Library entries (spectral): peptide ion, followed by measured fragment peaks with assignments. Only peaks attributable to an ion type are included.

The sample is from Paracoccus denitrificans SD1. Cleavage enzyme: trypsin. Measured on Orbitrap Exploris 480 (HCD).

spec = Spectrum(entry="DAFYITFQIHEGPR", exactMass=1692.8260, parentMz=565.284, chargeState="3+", mz=[120.081,136.076,159.076,175.119,187.072,329.192,334.139,377.182,458.237,492.255,542.780,595.292,599.321,680.851,708.374,836.436,983.505,1084.553], i=[1000,366,183,155,190,138,142,57,112,214,283,253,182,60,158,168,189,209], annotation=["imm. F","imm. Y","a2","y1","b2","y3","b3","int. TFQ","y4","y8++","y9++","y5","y10++","y11++","y6","y7","y8","y9"])
Confidence: firm

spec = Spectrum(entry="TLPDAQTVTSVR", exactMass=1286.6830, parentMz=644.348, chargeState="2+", mz=[101.071,175.119,185.092,187.144,200.103,213.087,215.139,274.187,283.140,284.124,301.150,361.219,412.182,422.237,462.267,513.229,528.277,537.283,561.335,593.827,612.299,662.382,773.420,790.441,844.456,861.478,958.489,959.477,976.505,1055.546,1056.533,1073.558], i=[39,53,93,668,13,268,148,12,11,161,34,53,118,13,144,32,131,1000,138,16,18,283,23,181,18,293,12,20,214,12,12,522], annotation=["imm. Q","y1","int. PD-CO","a2","int. AQ","int. PD","b2","y2","int. AQT-H2O","int. PDA","int. AQT","y3","int. PDAQ","y8-H2O++","y4","int. PDAQT","y10-H2O++","y10++","y5","y11++","int. PDAQTV","y6","y7-NH3","y7","y8-NH3","y8","y9-H2O","y9-NH3","y9","y10-H2O","y10-NH3","y10"])
Confidence: firm

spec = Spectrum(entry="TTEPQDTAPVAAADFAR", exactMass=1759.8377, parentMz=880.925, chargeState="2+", mz=[175.119,185.092,198.124,203.102,226.118,244.093,314.135,341.146,393.223,442.192,508.251,513.230,579.287,650.322,706.353,706.848,715.356,721.364,820.435,826.361,844.369,917.483,988.520,1089.569,1204.594,1332.648,1429.716], i=[67,145,28,53,258,15,79,268,104,96,43,127,56,96,29,106,433,115,15,25,19,1000,308,187,253,47,162], annotation=["y1","b2-H2O","int. PQ-CO","b2","int. PQ","int. QD","b3-H2O","int. PQD","y3","int. PQDT","y4","int. PQDTA","y5","y6","y14-H2O++","y14-NH3++","y14++","y7","y8","b8-H2O","b8","y9","y10","y11","y12","y13","y14"])
Confidence: firm

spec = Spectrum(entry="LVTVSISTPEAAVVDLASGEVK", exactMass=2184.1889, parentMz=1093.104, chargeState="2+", mz=[171.114,173.128,183.113,185.165,187.107,201.123,213.160,227.101,229.117,246.182,270.145,270.180,282.182,288.156,296.197,298.141,300.190,314.207,369.175,371.193,385.279,395.265,401.240,413.275,468.244,482.296,500.308,519.276,567.312,590.312,595.384,682.420,703.398,818.428,917.493,1016.568,1087.594,1158.635,1287.678,1384.733,1467.760,1485.776,1554.806,1572.807,1685.889,1772.940], i=[11,58,12,82,14,112,146,12,14,17,55,16,63,56,231,24,13,215,15,18,21,145,26,59,26,163,87,120,14,72,87,17,117,91,112,86,78,71,26,1000,22,215,24,532,104,151], annotation=["int. AV","int. VT-CO","int. VT-H2O","a2","int. VS","int. VT","b2","int. PE","int. DL","y2","int. TVS-H2O","int. AVV","int. VTV-H2O","int. TVS","b3-H2O","int. PEA","int. VTV","b3","int. PEAA","int. EAAV","a4","b4-H2O","int. TVSI","b4","int. PEAAV","b5-H2O","b5","y5","int. PEAAVV","y6","b6-H2O","b7-H2O","y7","y8","y9","y10","y11","y12","y13","y14","y15-H2O","y15","y16-H2O","y16","y17","y18"])
Confidence: firm

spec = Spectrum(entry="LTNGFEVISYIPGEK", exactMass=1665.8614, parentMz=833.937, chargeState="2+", mz=[120.081,129.102,136.076,147.113,155.081,172.072,187.144,197.128,205.097,215.139,216.098,258.145,273.118,276.154,277.118,284.124,311.171,319.140,329.182,333.176,334.138,346.175,364.187,368.192,376.190,386.203,412.219,420.188,430.229,433.209,448.182,463.257,505.276,515.259,516.246,533.273,543.314,644.305,645.292,662.313,706.377,743.368,744.358,761.383,793.408,874.466,906.493,1005.560,1106.556,1116.597,1134.602,1281.672,1338.694,1452.734], i=[52,11,15,17,12,41,73,31,17,70,24,13,43,18,19,59,38,75,12,43,20,15,23,10,14,55,39,26,1000,14,54,13,50,18,23,19,93,23,17,25,60,17,28,28,235,12,255,153,11,15,183,61,69,51], annotation=["imm. F","y1-H2O","imm. Y","y1","int. PG","int. NG","a2","b2-H2O","int. GF","b2","int. TN","y2-H2O","int. TNG","y2","int. FE","int. PGE","b3-H2O","int. NGF","b3","y3","int. GFE","int. ISY-H2O","int. ISY","b4-H2O","int. FEV","b4","y4-H2O","int. TNGF","y4","int. GFEV","int. NGFE","int. VISY","a5","b5-H2O","b5-NH3","b5","y5","b6-H2O","b6-NH3","b6","y6","b7-H2O","b7-NH3","b7","y7","b8","y8","y9","b10-H2O","y10-H2O","y10","y11","y12","y13"])
Confidence: firm